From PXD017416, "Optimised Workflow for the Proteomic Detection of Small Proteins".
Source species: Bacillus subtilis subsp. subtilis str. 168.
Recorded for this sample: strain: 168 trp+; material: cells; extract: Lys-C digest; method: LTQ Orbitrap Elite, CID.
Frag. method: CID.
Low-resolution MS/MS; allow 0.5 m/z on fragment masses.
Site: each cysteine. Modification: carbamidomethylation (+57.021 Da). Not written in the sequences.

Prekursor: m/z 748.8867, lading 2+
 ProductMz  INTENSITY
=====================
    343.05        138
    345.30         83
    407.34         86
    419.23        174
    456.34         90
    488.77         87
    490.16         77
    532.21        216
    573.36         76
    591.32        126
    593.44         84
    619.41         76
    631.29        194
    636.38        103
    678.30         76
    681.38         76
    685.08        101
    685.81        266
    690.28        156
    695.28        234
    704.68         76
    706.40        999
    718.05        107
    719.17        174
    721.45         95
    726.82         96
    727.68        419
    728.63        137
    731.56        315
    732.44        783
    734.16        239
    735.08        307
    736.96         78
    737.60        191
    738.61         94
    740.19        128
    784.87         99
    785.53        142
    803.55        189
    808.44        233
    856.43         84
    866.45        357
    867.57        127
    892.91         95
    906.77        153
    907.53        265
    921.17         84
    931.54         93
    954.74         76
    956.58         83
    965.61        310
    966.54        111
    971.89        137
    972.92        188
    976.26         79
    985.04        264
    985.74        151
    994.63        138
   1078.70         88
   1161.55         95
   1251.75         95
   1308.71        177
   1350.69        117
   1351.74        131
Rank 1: [+43.0058]-EVFLVENDYVVK, very likely
Formula: C69H105N15O22; Monoisotopic mass: 1495.7559 Da; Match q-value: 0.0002; Source protein: SPbeta prophage-derived uncharacterized protein YopR (yopR, O34558); Location: 207-218; Organism: Bacillus subtilis; Stretches of unproven order: E1-F3, N7-Y9
Peak annotations: y3 at 345.30; b3 at 419.23; y4-H2O at 490.16; b4 at 532.21; b5 at 631.29; y6 at 737.60; y6 isotope at 738.61; p-H2O^2 at 740.19; b7-H2O at 856.43; y7 at 866.45; y7 isotope at 867.57; y8 at 965.61; y8 isotope at 966.54; y9 at 1078.70; b10 at 1251.75; b11 at 1350.69